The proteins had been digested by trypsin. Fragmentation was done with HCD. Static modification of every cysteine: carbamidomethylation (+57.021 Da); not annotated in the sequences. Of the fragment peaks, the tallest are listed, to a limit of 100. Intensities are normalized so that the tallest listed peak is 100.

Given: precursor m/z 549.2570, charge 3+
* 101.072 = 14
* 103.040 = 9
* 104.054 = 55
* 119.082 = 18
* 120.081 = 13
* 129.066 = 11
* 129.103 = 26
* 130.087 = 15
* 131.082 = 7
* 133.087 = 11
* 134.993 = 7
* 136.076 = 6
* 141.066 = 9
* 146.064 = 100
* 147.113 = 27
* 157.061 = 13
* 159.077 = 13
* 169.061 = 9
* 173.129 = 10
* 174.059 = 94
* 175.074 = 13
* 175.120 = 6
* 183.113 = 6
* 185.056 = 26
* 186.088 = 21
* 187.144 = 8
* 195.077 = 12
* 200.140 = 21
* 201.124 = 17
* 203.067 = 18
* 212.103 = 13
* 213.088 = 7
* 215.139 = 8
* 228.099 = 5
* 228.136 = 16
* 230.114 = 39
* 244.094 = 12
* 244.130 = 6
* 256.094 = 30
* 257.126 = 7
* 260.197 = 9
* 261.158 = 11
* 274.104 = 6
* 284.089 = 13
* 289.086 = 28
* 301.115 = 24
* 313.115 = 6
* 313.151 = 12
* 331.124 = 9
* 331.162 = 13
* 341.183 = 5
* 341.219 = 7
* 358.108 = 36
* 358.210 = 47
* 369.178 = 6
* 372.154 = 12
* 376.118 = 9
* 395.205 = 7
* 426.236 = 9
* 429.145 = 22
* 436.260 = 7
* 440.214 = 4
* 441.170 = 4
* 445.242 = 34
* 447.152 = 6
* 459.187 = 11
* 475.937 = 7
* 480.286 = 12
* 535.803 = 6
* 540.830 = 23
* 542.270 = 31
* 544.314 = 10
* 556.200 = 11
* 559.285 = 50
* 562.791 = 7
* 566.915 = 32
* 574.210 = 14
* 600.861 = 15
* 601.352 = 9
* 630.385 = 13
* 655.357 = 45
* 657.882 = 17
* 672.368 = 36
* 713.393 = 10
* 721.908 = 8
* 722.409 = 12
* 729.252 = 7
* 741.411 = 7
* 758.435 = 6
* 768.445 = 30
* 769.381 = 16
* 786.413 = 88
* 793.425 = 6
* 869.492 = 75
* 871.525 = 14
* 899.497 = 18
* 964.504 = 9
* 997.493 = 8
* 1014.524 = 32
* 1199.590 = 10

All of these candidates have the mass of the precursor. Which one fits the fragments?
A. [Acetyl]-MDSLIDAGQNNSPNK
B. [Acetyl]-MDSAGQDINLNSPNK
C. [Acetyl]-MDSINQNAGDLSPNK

Option: B; peptide: [Acetyl]-MDSAGQDINLNSPNK.

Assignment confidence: 99%
Ions assigned:
147.113	y1+
261.158	y2+
131.082	y2++
358.210	y3+
445.242	y4+
559.285	y5+
672.368	y6+
786.413	y7+
899.497	y8+
1014.524	y9+
174.059	b1+
289.086	b2+
376.118	b3+
447.152	b4+
129.103	y1-H2O+
130.087	y1-NH3+
244.130	y2-NH3+
341.183	y3-NH3+
769.381	y7-NH3+
997.493	y9-NH3+
562.791	y10-H2O++
358.108	b3-H2O+
429.145	b4-H2O+
729.252	b7-H2O+
146.064	a1+
129.066	AG internal
141.066	SA-H2O internal
159.077	SA internal
175.074	DS-CO internal
185.056	DS-H2O internal
186.088	GQ internal
200.140	IN-CO internal
203.067	DS internal
212.103	PN internal
228.136	IN internal
244.094	QD internal
256.094	DSA-H2O internal
257.126	AGQ internal
274.104	DSA internal
301.115	GQD internal
331.124	DSAG internal
341.219	INL internal
372.154	AGQD internal
101.072	immonium Q
104.054	immonium M